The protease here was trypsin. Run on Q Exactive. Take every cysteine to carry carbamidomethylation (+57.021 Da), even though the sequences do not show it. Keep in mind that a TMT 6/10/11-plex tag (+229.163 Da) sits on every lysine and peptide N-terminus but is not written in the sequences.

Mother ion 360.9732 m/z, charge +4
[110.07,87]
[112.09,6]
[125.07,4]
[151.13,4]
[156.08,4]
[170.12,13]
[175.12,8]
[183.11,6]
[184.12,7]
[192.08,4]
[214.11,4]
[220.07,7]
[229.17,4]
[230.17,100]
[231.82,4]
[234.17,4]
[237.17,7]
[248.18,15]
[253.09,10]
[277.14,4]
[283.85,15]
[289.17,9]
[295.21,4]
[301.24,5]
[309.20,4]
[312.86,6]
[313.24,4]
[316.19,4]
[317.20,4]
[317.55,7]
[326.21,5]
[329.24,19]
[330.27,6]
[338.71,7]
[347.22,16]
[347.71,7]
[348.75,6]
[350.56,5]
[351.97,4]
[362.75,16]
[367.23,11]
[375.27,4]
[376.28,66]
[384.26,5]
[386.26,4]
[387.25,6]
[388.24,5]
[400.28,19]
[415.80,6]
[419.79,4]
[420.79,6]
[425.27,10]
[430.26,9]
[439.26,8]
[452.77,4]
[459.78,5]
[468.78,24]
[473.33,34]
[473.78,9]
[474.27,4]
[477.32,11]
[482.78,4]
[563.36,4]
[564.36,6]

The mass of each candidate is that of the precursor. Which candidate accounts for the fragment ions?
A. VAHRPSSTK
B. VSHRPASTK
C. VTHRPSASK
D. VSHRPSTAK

Which one? A, VAHRPSSTK. Matched b and y ions per candidate: 10 for A, 6 for B, 2 for C and 2 for D.

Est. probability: 0.99
Fragment matches:
| m/z | ion |
|---|---|
| 110.07 | immonium H |
| 112.09 | immonium R-NH3 |
| 230.17 | tag ion |
| 231.82 | b_4^3+ |
| 301.24 | a_1 |
| 329.24 | b_1 |
| 338.71 | b_4-NH3^2+ |
| 347.22 | b_4^2+ |
| 376.28 | y_1 |
| 400.28 | b_2 |
| 430.26 | b_6-H2O^2+ |
| 439.26 | b_6^2+ |
| 452.77 | y_6^2+ |
| 473.78 | b_7-H2O^2+ |
| 474.27 | b_7-NH3^2+ |
| 477.32 | y_2 |
| 482.78 | b_7^2+ |
| 564.36 | y_3 |